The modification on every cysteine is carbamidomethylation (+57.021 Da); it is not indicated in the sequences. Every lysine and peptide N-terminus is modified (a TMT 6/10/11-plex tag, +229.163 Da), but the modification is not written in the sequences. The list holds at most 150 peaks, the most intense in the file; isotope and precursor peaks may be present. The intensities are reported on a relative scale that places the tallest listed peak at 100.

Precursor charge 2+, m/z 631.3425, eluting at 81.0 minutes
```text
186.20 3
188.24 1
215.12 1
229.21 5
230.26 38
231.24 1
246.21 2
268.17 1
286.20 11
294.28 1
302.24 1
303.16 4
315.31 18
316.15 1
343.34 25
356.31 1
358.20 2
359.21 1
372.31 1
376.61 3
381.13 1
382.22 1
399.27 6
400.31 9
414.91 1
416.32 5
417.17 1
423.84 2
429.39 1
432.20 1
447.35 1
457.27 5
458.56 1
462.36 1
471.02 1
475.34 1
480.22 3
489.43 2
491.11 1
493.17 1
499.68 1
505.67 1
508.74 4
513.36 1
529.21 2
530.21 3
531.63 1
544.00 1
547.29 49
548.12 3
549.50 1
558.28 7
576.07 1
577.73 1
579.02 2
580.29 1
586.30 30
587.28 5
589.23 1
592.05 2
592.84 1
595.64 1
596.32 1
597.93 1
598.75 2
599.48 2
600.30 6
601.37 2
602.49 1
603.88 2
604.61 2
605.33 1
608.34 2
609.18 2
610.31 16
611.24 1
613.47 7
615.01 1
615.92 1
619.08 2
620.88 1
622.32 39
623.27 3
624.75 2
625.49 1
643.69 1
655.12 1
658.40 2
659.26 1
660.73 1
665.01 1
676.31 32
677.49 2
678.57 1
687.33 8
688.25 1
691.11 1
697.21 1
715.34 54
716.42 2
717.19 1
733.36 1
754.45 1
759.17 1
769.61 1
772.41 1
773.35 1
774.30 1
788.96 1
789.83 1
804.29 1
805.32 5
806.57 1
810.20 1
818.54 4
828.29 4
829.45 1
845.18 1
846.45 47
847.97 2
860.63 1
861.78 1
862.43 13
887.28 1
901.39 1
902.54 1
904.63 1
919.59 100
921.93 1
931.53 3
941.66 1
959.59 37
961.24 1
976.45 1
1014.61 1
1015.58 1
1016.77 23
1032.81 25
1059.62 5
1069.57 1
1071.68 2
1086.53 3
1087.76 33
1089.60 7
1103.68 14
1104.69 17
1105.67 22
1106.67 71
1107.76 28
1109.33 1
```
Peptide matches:
1. IGGEEMLGAR (0.99)
Monoisotopic mass: 1260.6699 Da
Bond coverage: 9 of 9
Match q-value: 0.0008
Protein: Acetyl-CoA synthetase (PAPYR_6378, A0ABQ8UIG0)
Protein positions: 415-424
Observed mass: 1260.670 Da
Assigned peaks: y_9+ at 919.59; b_5+ at 715.34; y_5+ at 547.29; b_6+ at 846.45; prec-H2O++ at 622.32; b_7+ at 959.59; b_9+ at 1087.76; y_6+ at 676.31; b_4+ at 586.30; b_1+ at 343.34; b_8+ at 1016.77; a_1+ at 315.31; y_8+ at 862.43; y_3-NH3+ at 286.20; b_2+ at 400.31; a_5+ at 687.33; a_4+ at 558.28; y_4-NH3+ at 399.27; b_3+ at 457.27; y_4+ at 416.32; y_2-NH3+ at 229.21; a_9+ at 1059.62; b_4+ iso1 at 587.28; y_7+ at 805.32; a_6+ at 818.54; y_3+ at 303.16; y_5+ iso1 at 548.12; y_5-NH3+ at 530.21; a_7+ at 931.53; b_5+ iso1 at 716.42; y_6+ iso1 at 677.49; y_4+ iso1 at 417.17

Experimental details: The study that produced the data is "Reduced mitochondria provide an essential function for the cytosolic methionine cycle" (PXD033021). Biological source: Paratrimastix pyriformis. Sample conditions: material: cells; tmt channels: differential centrifugation subcellular fractions (LOPIT). enzyme=trypsin. Run on Orbitrap Fusion, fragmented with CID. Fragment m/z values are accurate only to about 0.5.